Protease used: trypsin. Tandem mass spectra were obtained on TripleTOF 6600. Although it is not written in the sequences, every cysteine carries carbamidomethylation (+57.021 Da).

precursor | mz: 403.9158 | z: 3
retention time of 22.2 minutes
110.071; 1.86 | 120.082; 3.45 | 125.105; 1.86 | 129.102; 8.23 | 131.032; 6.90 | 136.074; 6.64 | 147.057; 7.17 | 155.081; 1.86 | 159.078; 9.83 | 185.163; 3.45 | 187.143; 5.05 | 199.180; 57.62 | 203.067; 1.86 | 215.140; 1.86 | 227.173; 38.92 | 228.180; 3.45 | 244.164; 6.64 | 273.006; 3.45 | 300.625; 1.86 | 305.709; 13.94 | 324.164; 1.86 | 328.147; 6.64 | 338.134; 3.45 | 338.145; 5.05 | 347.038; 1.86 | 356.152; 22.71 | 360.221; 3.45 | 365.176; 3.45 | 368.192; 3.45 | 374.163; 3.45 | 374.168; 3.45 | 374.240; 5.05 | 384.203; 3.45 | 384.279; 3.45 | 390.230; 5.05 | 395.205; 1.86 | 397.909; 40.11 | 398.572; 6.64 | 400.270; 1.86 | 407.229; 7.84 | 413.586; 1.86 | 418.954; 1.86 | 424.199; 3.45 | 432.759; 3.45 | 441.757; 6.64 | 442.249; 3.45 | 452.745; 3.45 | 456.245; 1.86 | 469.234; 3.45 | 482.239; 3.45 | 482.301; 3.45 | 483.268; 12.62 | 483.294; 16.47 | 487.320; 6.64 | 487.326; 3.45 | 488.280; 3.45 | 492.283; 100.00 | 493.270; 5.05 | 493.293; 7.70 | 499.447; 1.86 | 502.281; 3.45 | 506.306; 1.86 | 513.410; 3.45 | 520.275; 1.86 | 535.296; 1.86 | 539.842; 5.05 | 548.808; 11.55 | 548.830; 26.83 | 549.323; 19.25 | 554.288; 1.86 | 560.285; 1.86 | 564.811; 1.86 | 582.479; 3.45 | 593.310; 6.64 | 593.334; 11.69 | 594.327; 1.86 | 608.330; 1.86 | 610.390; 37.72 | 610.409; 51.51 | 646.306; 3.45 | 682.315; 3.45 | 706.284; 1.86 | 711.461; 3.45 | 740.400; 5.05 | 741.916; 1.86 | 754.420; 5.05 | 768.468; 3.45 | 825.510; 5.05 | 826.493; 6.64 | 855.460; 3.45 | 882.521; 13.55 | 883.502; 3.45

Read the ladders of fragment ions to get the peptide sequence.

From precursor m/z 403.9158 and charge 3+, the neutral mass comes to 1208.726 Da.

Reading the y ions from the C-terminus, with water plus a proton (19.018) as the start:
y2 244.164: +225.146 = tentatively K + P, order unknown
y3 400.270: +156.106 = R
y5 610.409: +210.139 = tentatively L/I + P, order unknown
y6 711.461: +101.052 = T
y7 768.468: +57.007 = G
y 882.521: +114.053 = possibly N, or G + G
From the last y ion up to MH+: 327.21 = a gap of unknown composition

From the N-terminus, the b series, with one proton (1.007) as its origin:
b2 227.173: +226.166 = possibly L/I + L/I
b 442.249: +215.076 = tentatively N + T, or Q + S, order unknown

The complement of y 882.521 lies 101.05 from b 227.173: T

Partial sequence: [gap 226.166]T[gap 114.053]GT[gap 210.139]R[gap 225.146].

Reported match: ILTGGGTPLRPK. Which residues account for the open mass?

The gap of 226.166 is IL, calculated 226.168.
The gap of 114.053 is GG, calculated 114.043.
The gap of 210.139 is PL, calculated 210.137.
The gap of 225.146 is PK, calculated 225.148.
Its calculated mass is 1208.724 Da, and the precursor gives 1208.726.

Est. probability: 0.99
Peaks accounted for: 244.164 -> y2, 400.270 -> y3, 610.409 -> y5, 305.709 -> y5++, 711.461 -> y6, 768.468 -> y7, 825.510 -> y8, 882.521 -> y9, 441.757 -> y9++, 492.283 -> y10++, 548.830 -> y11++, 227.173 -> b2, 442.249 -> b5, 129.102 -> y1-H2O, 432.759 -> y9-H2O++, 483.268 -> y10-H2O++, 539.842 -> y11-H2O++, 199.180 -> a2, 397.909 -> parent-H2O+++, 159.078 -> int. TG, 187.143 -> int. LT-CO, 215.140 -> int. LT, 228.180 -> b2 M+1, 549.323 -> y11++ M+1